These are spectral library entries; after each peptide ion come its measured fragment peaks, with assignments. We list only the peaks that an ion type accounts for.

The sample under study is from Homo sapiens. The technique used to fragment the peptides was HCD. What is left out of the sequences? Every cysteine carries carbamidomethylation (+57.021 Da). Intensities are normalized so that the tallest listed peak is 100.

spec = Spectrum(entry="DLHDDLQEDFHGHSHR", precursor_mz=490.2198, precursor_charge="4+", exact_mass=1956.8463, mz=[101.071, 102.055, 110.072, 120.081, 175.119, 201.124, 253.093, 285.134, 298.619, 365.678, 368.120, 399.210, 439.212, 481.203, 496.725, 536.269, 552.242, 561.247, 578.220, 593.291, 596.231, 616.271, 616.764, 625.277, 681.320, 709.315, 730.350, 837.372], int=[13, 6, 33, 9, 21, 9, 5, 5, 6, 18, 16, 15, 17, 12, 21, 10, 22, 44, 6, 37, 100, 10, 44, 6, 11, 34, 6, 6], label=["imm. Q", "imm. E", "imm. H", "imm. F", "y(1)", "a(2)", "int. HD", "int. FH", "b(5)^2", "y(6)^2", "int. HDD", "y(3)", "y(7)^2", "b(4)", "y(8)^2", "y(4)", "y(9)-H2O^2", "y(9)^2", "b(5)-H2O", "y(5)", "b(5)", "y(10)-H2O^2", "y(10)-NH3^2", "y(10)^2", "a(6)", "b(6)", "y(6)", "b(7)"])
Estimated confidence: 99%

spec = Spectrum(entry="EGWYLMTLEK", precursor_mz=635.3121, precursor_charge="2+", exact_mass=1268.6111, mz=[129.102, 130.087, 136.076, 147.113, 159.092, 169.061, 187.071, 187.144, 215.085, 215.139, 216.113, 233.096, 243.134, 244.109, 245.132, 258.145, 276.156, 322.155, 344.182, 346.180, 350.150, 355.140, 373.151, 389.240, 407.171, 472.276, 475.223, 490.287, 509.242, 518.204, 536.213, 603.316, 621.328, 631.288, 716.404, 734.412, 879.469, 897.476, 1083.556, 1140.572], int=[10, 6, 67, 12, 100, 8, 3, 4, 3, 7, 3, 3, 4, 7, 2, 17, 18, 13, 5, 8, 4, 30, 15, 17, 2, 4, 6, 36, 3, 19, 3, 6, 64, 5, 3, 69, 2, 52, 4, 3], label=["y(1)-H2O", "y(1)-NH3", "imm. Y", "y(1)", "imm. W", "b(2)-H2O", "b(2)", "int. TL-CO", "int. MT-H2O", "int. TL", "int. GW-CO", "int. MT", "int. LE", "int. GW", "int. LM", "y(2)-H2O", "y(2)", "int. WY-CO", "int. TLE", "int. LMT", "int. WY", "b(3)-H2O", "b(3)", "y(3)", "int. GWY", "y(4)-H2O", "int. MTLE", "y(4)", "int. YLMT", "b(4)-H2O", "b(4)", "y(5)-H2O", "y(5)", "b(5)-H2O", "y(6)-H2O", "y(6)", "y(7)-H2O", "y(7)", "y(8)", "y(9)"])
Estimated confidence: 99%

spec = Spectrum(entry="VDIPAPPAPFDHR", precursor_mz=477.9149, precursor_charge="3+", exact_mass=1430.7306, mz=[110.071, 120.081, 141.102, 157.107, 169.096, 175.118, 187.107, 195.112, 215.102, 266.148, 282.179, 294.166, 312.176, 327.161, 328.185, 336.165, 360.154, 363.200, 371.683, 420.209, 427.203, 434.239, 459.731, 468.736, 496.276, 528.239, 574.271, 625.294, 671.321, 742.358, 839.411, 936.463], int=[3, 2, 16, 2, 25, 19, 7, 6, 18, 18, 3, 9, 100, 2, 2, 13, 8, 3, 3, 7, 3, 4, 6, 46, 4, 3, 4, 43, 26, 7, 24, 6], label=["imm. H", "imm. F", "int. PA-CO", "y(1)-H2O", "int. PA", "y(1)", "a(2)", "int. PP", "b(2)", "int. PAP", "int. IPA", "y(2)-H2O", "y(2)", "y(5)-H2O^2", "b(3)", "y(5)^2", "int. PFD", "int. PAPP", "y(6)^2", "y(7)^2", "y(3)", "int. PAPPA", "y(8)-H2O^2", "y(8)^2", "b(5)", "int. PAPFD", "y(4)", "int. PPAPFD", "y(5)", "y(6)", "y(7)", "y(8)"])
Estimated confidence: 99%

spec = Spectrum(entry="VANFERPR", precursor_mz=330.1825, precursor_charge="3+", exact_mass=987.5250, mz=[112.087, 120.081, 143.118, 158.092, 171.113, 175.119, 186.088, 214.640, 254.161, 255.144, 272.172, 279.161, 333.157, 344.182, 352.696, 401.204, 409.717, 411.247, 415.202, 428.274, 436.723, 445.236, 540.290, 557.317, 687.359, 704.386, 801.403], int=[2, 3, 8, 1, 3, 4, 5, 6, 1, 1, 7, 1, 1, 2, 5, 6, 31, 5, 3, 2, 4, 100, 6, 2, 7, 2, 1], label=["imm. R-NH3", "imm. F", "a(2)", "y(1)-NH3", "b(2)", "y(1)", "int. AN", "y(3)^2", "y(2)-H2O", "y(2)-NH3", "y(2)", "y(4)^2", "int. ANF", "y(5)-NH3^2", "y(5)^2", "y(6)-NH3^2", "y(6)^2", "y(3)-NH3", "b(4)-NH3", "y(3)", "y(7)-NH3^2", "y(7)^2", "y(4)-NH3", "y(4)", "y(5)-NH3", "y(5)", "y(6)-NH3"])
Estimated confidence: 99%

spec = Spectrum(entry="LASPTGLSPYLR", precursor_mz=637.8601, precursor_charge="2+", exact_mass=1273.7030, mz=[136.076, 157.097, 157.134, 159.076, 171.113, 175.119, 185.093, 185.129, 199.108, 238.119, 254.150, 256.130, 268.129, 272.161, 286.140, 341.218, 343.162, 369.214, 444.750, 456.246, 502.283, 531.297, 536.794, 545.800, 548.320, 635.352, 748.435, 805.458, 888.497, 906.505, 985.541, 1003.558, 1090.591, 1161.625], int=[21, 15, 24, 8, 14, 20, 16, 44, 19, 5, 8, 7, 7, 23, 5, 9, 6, 9, 14, 11, 100, 5, 52, 24, 54, 90, 29, 95, 4, 70, 3, 78, 37, 10], label=["imm. Y", "int. SP-CO", "a(2)", "int. AS", "int. GL", "y(1)", "int. SP", "b(2)", "int. PT", "int. ASP-H2O", "b(3)-H2O", "int. ASP", "int. SPT-H2O", "b(3)", "int. SPT", "a(4)", "int. SPTG", "b(4)", "y(8)-H2O^2", "int. PTGLS", "y(9)^2", "y(4)-NH3", "y(10)-H2O^2", "y(10)^2", "y(4)", "y(5)", "y(6)", "y(7)", "y(8)-H2O", "y(8)", "y(9)-H2O", "y(9)", "y(10)", "y(11)"])
Estimated confidence: 99%